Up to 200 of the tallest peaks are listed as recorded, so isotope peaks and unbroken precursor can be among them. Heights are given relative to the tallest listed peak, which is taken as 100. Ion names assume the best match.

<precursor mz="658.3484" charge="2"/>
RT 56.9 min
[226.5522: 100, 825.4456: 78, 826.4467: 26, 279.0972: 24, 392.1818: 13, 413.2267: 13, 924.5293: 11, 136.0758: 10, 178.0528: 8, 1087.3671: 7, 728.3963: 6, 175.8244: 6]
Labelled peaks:
y6	728.3963
y7	825.4456
y7++	413.2267
b2	279.0972
b3	392.1818
imm(Y)	136.0758
y7 isotope	826.4467
Peptide candidates: {"YDIVPPNIQEK": "good, 90%"}
Modified residues: none
Molecular formula: C60H94N14O19
Precursor mass error: +0.2 ppm
Bond coverage: 4 of 10
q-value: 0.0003
Neutral mass: 1314.682 Da
Order taken from the database: Y1-D2, P6-K11

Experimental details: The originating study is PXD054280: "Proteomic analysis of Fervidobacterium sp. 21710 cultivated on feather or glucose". The sample: organism: Fervidobacterium sp; strain: DSM 21710; genome: CP126500. Protease: trypsin. The measurements were made on Orbitrap Exploris 480.